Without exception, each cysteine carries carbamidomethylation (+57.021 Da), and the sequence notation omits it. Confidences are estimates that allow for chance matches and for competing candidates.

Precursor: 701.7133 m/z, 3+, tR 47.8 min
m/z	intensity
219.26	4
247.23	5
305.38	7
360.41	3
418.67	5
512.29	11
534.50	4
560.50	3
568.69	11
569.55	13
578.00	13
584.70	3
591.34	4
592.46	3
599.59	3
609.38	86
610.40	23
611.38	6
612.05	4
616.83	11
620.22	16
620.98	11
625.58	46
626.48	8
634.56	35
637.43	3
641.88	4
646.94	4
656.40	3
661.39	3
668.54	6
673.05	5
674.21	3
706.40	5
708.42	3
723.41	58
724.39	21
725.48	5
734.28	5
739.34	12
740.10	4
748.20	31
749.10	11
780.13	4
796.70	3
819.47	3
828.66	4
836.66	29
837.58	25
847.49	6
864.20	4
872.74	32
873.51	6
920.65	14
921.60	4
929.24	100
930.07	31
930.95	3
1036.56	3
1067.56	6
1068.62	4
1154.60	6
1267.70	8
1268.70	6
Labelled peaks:
512.29 y5
609.38 y6 +P
305.38 y6^2
723.41 y7 +N
1036.56 y10 +SII
780.13 y15^2
872.74 y17^2 +AN
929.24 y18^2 +L
247.23 b2 +FV
1067.56 b10
534.50 b10^2
1154.60 b11 +S
578.00 b11^2
1267.70 b12 +I
634.56 b12^2
748.20 b14^2 +IN
796.70 b15^2 +P
591.34 y6-18
706.40 y7-17
819.47 y8-17
568.69 b11-18^2
625.58 b12-18^2
219.26 a2
661.39 a7
739.34 b14-18^2 or b14-17^2
610.40 y6 isotope
724.39 y7 isotope
1068.62 b10 isotope
1268.70 b12 isotope
Best match: FVLANSGHIQSIINPPGNPK - 99%
Modifications: none
Chemical formula: C95H151N27O27
Monoisotopic mass: 2102.1273 Da
Error: -4.4 ppm
Matched intensity: 67%
Cleavages seen: 9 of 19
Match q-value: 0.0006
Source protein: Poly(3-hydroxyalkanoate) polymerase 2 (phaC-II, Q88D23)
Location: 473-492
Taxon: Pseudomonas putida
Precursor neutral mass: 2102.118 Da
Residues the ladder does not order: F1-V2, A4-N5, S6-Q10, P16-K20

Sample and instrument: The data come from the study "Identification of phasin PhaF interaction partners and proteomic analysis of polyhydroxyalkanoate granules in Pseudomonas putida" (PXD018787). The sample was taken from Pseudomonas putida KT2440. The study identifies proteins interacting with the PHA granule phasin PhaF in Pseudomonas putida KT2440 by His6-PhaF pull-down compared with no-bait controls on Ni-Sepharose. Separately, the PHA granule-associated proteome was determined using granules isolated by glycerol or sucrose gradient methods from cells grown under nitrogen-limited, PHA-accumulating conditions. Sample conditions: strain: KT2440; material: PHA granules; medium: M63 nitrogen-limited minimal medium with 15 mM sodium octanoate; time: 24 hours; extract: sucrose gradient granule isolation. Digestion protease: trypsin. Note that the data were acquired on LTQ Orbitrap Velos with CID fragmentation. Low-resolution MS/MS; allow 0.5 m/z on fragment masses.